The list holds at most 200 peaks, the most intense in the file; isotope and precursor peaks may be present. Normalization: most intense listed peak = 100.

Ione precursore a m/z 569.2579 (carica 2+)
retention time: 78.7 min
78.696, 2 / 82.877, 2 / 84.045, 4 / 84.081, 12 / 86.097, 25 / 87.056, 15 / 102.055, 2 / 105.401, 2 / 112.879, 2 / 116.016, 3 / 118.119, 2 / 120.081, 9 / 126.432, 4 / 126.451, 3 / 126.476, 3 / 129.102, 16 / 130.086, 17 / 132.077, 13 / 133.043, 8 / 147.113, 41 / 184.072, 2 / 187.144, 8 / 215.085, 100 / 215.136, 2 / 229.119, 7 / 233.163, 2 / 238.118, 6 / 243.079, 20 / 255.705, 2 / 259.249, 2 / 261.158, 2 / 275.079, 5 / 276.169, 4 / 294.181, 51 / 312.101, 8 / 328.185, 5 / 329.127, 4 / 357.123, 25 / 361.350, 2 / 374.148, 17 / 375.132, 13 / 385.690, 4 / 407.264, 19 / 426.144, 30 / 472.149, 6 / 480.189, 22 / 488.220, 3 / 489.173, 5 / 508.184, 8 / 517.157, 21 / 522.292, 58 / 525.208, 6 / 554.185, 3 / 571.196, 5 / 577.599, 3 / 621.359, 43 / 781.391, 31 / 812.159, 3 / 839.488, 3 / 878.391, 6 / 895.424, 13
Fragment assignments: 147.113 y1, 294.181 y2, 407.264 y3, 522.292 y4, 621.359 y5, 781.391 y6, 243.079 b2, 357.123 b3, 517.157 b4, 129.102 y1-H2O, 130.086 y1-NH3, 276.169 y2-H2O, 116.016 a1, 215.085 a2, 329.127 a3, 229.119 internal DL, 233.163 internal LF-CO, 261.158 internal LF, 275.079 internal NC(cam), 328.185 internal VDL, 374.148 internal VNC(cam), 375.132 internal C(cam)VD, 488.220 internal C(cam)VDL, 489.173 internal NC(cam)VD, 84.081 imm(K-NH3), 86.097 imm(L/I), 87.056 imm(N), 120.081 imm(F), 133.043 imm(C(cam))
Best candidate: C(pyrocam)VNC(cam)VDLFK - likely

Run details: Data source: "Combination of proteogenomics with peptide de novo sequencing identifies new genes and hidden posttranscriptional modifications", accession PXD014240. Organism(s): Sordaria macrospora. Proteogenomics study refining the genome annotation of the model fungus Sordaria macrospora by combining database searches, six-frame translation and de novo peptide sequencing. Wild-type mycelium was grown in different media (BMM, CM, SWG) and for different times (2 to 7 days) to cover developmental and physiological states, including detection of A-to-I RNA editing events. Sample conditions: strain: R19027 (wild type); genotype: wild type; genome: PRJNA391581; material: mycelium; time: 7 days; medium: BMM liquid medium; method: trypsin digestion, pH 8. Protease used: trypsin.